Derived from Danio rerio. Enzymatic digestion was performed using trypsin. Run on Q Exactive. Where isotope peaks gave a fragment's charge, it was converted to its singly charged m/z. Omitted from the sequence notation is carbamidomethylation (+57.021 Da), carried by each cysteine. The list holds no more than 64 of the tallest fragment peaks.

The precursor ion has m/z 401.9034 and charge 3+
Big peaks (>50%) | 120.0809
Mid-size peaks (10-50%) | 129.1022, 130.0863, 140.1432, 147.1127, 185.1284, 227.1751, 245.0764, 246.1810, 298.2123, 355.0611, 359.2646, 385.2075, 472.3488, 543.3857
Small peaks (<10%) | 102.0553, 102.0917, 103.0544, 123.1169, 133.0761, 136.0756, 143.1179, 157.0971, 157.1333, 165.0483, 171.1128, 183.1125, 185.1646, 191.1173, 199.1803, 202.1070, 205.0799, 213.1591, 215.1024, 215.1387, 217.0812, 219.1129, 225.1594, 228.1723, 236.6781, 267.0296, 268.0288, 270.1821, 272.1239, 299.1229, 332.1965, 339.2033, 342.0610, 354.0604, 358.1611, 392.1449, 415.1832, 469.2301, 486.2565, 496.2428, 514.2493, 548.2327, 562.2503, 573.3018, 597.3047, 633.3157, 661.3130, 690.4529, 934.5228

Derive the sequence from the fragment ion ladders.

Neutral mass 1202.688 Da (precursor m/z 401.9034, 3+).

Reading from the C-terminal end, the y series starts at water plus a proton (19.018):
y1 147.1127: +128.0949 = K
y2 246.1810: +99.0683 = V
y3 359.2646: +113.0836 = L/I
y4 472.3488: +113.0842 = L/I
y5 543.3857: +71.0369 = A
y6 690.4529: +147.0672 = F
y8 934.5228: +244.0699 = a gap that may be D + E, or M(+15.99) + P (this step gives no order)
Difference between MH+ and the last y ion: 269.17 = a gap that may be L/I + R (this step gives no order)

In the b series, reading runs from the N-terminus and begins at a proton (1.007):
b2 171.1128: +170.1055 = a gap that may be A + V, or G + L/I (this step gives no order)
b3 270.1821: +99.0693 = V
b4 385.2075: +115.0254 = D
b5 514.2493: +129.0418 = E
b6 661.3130: +147.0637 = F

Result: [170.1055]VDEFALLVK, incomplete where a mass is shown. Leu and Ile weigh the same, so both are written L.

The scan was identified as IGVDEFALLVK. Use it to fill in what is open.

170.1055 = IG (calculated 170.106)
Its calculated mass is 1202.691 Da, and the precursor gives 1202.688.

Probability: 99%
Explained peaks: 102.06: imm(E), 120.08: imm(F), 129.10: y1-H2O, 130.09: y1-NH3, 143.12: a2, 147.11: y1, 157.10: int. GV, 157.13: int. AL-CO, 171.11: b2, 185.13: int. AL, 185.16: int. LV-CO, 191.12: int. FA-CO, 199.18: int. LL-CO, 213.16: int. LV, 215.10: int. VD, 217.08: int. DE-CO, 219.11: int. FA, 227.18: int. LL, 228.17: y2-H2O, 236.68: y4++, 245.08: int. DE, 246.18: y2, 270.18: b3, 272.12: int. GVD, 298.21: int. ALL, 332.20: int. FAL, 359.26: y3, 385.21: b4, 392.14: int. DEF, 472.35: y4, 486.26: a5, 496.24: b5-H2O, 514.25: b5, 543.39: y5, 661.31: b6, 690.45: y6, 934.52: y8